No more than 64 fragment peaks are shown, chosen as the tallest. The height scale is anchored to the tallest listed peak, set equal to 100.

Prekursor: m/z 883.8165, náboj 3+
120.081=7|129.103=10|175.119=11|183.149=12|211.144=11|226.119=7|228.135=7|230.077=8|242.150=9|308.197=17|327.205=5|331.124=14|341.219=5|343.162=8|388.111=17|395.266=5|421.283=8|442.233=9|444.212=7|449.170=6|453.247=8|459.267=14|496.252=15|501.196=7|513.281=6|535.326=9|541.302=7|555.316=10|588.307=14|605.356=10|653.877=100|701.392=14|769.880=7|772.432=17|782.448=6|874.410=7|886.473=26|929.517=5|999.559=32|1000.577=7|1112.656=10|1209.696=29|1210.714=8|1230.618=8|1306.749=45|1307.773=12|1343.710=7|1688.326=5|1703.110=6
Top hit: IGAVVDVQFDEGLPPILNALEVQGR
Estimated probability: 99%
Could also be: none in contention
Chemical formula: C119H193N31O37 | Calculated monoisotopic mass: 2648.4174 Da | Precursor error: +3.9 ppm | Intensity explained: 73% | Backbone bonds with an ion: 16 of 24 | From protein: ATP synthase F(1) complex subunit beta, mitochondrial (ATP5F1B, P06576) | Residues: 67-91 | Organism: Homo sapiens | Order taken from the database: I1-A3, V5-D6, V7-Q8, D10-G12, V22-G24
Explained peaks:
120.081=7 [Imm-F]|129.103=10 [?]|175.119=11 [y1]|183.149=12 [int. LP-CO]|211.144=11 [int. LP]|226.119=7 [?]|228.135=7 [int. VQ]|230.077=8 [?]|242.150=9 [b3]|308.197=17 [int. LPP]|327.205=5 [int. GAVV]|331.124=14 [?]|341.219=5 [b4]|343.162=8 [int. DVQ]|388.111=17 [?]|395.266=5 [?]|421.283=8 [int. LPPI]|442.233=9 [int. VDVQ]|444.212=7 [?]|449.170=6 [int. FDEG]|453.247=8 [?]|459.267=14 [y4]|496.252=15 [?]|501.196=7 [?]|513.281=6 [?]|535.326=9 [int. PPILN]|541.302=7 [?]|555.316=10 [b6]|588.307=14 [y5]|605.356=10 [y11++]|653.877=100 [y12++]|701.392=14 [y6]|769.880=7 [?]|772.432=17 [y7]|782.448=6 [b8]|874.410=7 [?]|886.473=26 [y8]|929.517=5 [b9]|999.559=32 [y9]|1000.577=7 [?]|1112.656=10 [y10]|1209.696=29 [y11]|1210.714=8 [?]|1230.618=8 [b12]|1306.749=45 [y12]|1307.773=12 [?]|1343.710=7 [?]|1688.326=5 [?]|1703.110=6 [?]

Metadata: Taxonomy: Homo sapiens. Conditions of this sample: clinical group: histologically normal; time: adult; material: monocytes; extract: basic reversed-phase peptide fractionation; method: basic reversed-phase fractionation, LTQ Orbitrap Elite; fraction: 03. The method of fragmentation was HCD.